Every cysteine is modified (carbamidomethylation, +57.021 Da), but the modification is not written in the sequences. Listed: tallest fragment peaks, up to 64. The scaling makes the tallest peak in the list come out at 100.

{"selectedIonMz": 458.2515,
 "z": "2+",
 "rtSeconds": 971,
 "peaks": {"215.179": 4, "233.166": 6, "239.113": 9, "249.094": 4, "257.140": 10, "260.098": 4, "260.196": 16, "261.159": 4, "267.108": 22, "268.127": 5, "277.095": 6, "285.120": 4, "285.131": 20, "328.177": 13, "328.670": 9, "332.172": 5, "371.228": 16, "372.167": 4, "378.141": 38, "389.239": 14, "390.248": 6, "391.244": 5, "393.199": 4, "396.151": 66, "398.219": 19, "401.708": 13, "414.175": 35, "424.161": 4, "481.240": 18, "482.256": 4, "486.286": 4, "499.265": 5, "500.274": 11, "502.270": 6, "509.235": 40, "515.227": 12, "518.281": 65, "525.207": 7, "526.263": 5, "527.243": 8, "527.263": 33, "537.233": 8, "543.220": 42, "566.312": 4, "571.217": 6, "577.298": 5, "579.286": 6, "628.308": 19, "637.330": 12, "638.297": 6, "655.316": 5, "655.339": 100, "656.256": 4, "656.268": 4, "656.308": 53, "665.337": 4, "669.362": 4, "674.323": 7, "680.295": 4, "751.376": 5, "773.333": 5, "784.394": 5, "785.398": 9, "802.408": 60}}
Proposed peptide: IFHEELK [98%]
Modified residues: none; Chemical formula: C43H66N10O12; Error: +2.5 ppm; Matched intensity: 76%; Bonds covered: 5 of 6; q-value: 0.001
Peak labels:
233.166 → a2+
239.113 → internal HE-CO
260.196 → y2+
261.159 → b2+
267.108 → internal HE
328.177 → y5++
371.228 → y3-H2O+
378.141 → internal HEE-H2O
389.239 → y3+
393.199 → y6-NH3++
396.151 → internal HEE
398.219 → b3+
401.708 → y6++
414.175 → internal FHE
499.265 → a4+
500.274 → y4-H2O+
509.235 → internal HEEL
518.281 → y4+
527.263 → b4+
543.220 → internal FHEE
628.308 → a5+
637.330 → y5-H2O+
638.297 → b5-H2O+
655.339 → y5+
656.308 → b5+
751.376 → b6-H2O+
784.394 → y6-H2O+
802.408 → y6+

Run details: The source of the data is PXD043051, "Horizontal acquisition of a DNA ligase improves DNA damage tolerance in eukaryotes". This sample is of Adineta vaga origin. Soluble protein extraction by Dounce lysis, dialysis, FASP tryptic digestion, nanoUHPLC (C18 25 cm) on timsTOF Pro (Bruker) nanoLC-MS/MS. The sample: material: whole animal soluble protein extract. Enzyme: trypsin. Mass spectrometer: timsTOF Pro.